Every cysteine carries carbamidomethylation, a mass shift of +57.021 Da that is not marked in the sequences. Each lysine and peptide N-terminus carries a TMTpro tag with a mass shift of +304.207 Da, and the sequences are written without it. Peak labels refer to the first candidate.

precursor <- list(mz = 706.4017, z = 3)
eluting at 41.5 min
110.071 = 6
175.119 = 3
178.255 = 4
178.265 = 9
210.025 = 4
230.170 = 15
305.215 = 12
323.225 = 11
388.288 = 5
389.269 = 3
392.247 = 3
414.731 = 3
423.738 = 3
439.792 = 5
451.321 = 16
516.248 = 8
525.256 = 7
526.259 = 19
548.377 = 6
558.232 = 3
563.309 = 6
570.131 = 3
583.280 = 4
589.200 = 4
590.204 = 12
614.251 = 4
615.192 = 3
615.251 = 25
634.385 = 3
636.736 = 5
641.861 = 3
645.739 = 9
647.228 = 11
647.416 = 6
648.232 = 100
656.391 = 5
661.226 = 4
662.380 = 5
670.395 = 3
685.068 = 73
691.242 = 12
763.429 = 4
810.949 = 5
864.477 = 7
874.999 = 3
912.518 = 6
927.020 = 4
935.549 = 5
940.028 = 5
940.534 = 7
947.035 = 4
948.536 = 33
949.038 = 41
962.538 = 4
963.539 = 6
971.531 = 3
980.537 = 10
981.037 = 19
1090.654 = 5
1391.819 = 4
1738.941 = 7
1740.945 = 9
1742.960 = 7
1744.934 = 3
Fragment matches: y1 (451.321), y4^2 (389.269), y5^2 (439.792), b1 (392.247), b3 (563.309), b4 (662.380), b5 (763.429), b6 (864.477), b7 (963.539), y3-NH3 (647.416), y7-CH4SO (1090.654), y10-CH4SO (1391.819), a4 (634.385), a7 (935.549), p-CH4SO^3 (685.068), intact tag (305.215)
Top hit: SGNVTTVM(ox)ETIGRK
P(correct): 0.90
Alternative assignments: nothing close
Mods: oxidation on M8; Elemental formula: C77[13C]14H159N21[15N]4O29S; Precursor error: +1.2 ppm; Matched intensity: 25%; Bonds covered: 9 of 13; Protein: Complex I assembly factor ACAD9, mitochondrial (Acad9, Q8JZN5); Species: Mus musculus; Residues the ladder does not order: G2-N3, M8-E9, I11-R13

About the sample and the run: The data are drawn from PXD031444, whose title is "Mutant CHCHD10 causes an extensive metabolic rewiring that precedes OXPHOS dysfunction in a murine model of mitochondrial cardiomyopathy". Organism(s): Mus musculus. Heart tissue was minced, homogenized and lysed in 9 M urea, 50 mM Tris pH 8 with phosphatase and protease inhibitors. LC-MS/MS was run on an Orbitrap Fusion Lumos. Recorded for this sample: material: heart. Proteins were cut into peptides with trypsin. MS/MS on Orbitrap Fusion Lumos, fragmentation by HCD.